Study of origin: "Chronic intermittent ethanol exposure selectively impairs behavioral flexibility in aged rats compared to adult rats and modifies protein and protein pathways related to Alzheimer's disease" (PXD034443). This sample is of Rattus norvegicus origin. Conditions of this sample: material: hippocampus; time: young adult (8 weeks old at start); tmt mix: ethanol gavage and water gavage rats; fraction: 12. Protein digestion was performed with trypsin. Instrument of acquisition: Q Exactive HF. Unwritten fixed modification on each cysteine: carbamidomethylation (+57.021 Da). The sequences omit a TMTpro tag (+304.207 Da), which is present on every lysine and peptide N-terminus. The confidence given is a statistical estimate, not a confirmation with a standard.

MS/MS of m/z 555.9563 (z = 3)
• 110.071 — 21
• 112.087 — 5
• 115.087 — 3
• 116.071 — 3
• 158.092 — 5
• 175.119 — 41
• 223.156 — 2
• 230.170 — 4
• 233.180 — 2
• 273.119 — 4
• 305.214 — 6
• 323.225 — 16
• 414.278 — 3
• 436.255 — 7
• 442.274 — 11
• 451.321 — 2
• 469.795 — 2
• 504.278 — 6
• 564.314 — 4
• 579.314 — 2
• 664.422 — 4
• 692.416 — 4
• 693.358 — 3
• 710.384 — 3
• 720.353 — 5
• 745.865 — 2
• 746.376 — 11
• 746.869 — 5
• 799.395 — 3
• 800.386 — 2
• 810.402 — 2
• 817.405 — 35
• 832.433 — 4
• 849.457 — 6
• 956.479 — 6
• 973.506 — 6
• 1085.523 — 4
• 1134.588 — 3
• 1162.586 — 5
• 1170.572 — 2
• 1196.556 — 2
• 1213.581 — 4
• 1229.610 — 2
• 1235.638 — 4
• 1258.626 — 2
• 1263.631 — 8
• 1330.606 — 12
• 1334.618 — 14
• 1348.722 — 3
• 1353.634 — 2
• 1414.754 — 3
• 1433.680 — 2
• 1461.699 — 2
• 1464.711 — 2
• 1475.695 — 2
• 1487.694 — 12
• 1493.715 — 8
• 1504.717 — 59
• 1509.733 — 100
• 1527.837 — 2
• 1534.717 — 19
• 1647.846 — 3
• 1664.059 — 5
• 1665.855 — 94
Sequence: MQERPSETIDR 0.99
Modifications: only the fixed ones; Theoretical neutral mass: 1664.8477 Da; Intensity explained: 45%; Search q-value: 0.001; Measured neutral mass: 1664.847 Da; Peptide ends: one end was not made by the enzyme; Stretches of unproven order: S6-E7, I9-D10
Peak labels: 1665.855 precursor; 175.119 y1; 817.405 y7; 746.376 b10^2; 1263.631 b8; 436.255 b1; 973.506 y8; 849.457 b4; 305.214 tag ion; 504.278 y4; 956.479 y8-NH3; 720.353 y6; 1162.586 b7; 112.087 R-NH3 immonium; 158.092 y1-NH3; 832.433 b4-NH3; 273.119 y2-NH3; 1235.638 a8; 1085.523 y9-NH3; 1213.581 y10-NH3; 564.314 b2; 1134.588 a7; 693.358 b3; 799.395 y7-H2O; 800.386 y7-NH3